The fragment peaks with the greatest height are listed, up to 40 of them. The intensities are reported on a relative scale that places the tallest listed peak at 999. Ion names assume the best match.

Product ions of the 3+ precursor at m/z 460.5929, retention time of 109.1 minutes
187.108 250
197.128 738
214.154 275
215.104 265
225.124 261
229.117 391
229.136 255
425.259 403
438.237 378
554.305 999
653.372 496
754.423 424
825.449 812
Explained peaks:
554.305  y4
825.449  y7
653.372  y5
754.423  y6
425.259  y3
229.117  internal ID
438.237  b4-H2O
214.154  a2
215.104  internal DV
225.124  b2-NH3
187.108  internal DV-CO
Ranking:
1) QIDVVATVEHLR | 90%
Modifications: none
Molecular formula: C60H102N18O19
Monoisotopic mass: 1378.7569 Da
Intensity explained: 83%
Source protein: Receptor-type tyrosine-protein phosphatase-like ida-1 (ida-1, G5EGJ5)
Residues: 722-733
Measured neutral mass: 1378.757 Da

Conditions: Organism of origin: Caenorhabditis elegans. Sample details: material: whole animals, neuronal proteins labelled by TurboID; genotype: pkc-1(nj3) loss of function; pan-neuronal TurboID; time: young adult; extract: streptavidin-enriched proteins, total peptides. Protease for the digest: trypsin. Spectra were recorded on Q Exactive HF using HCD fragmentation.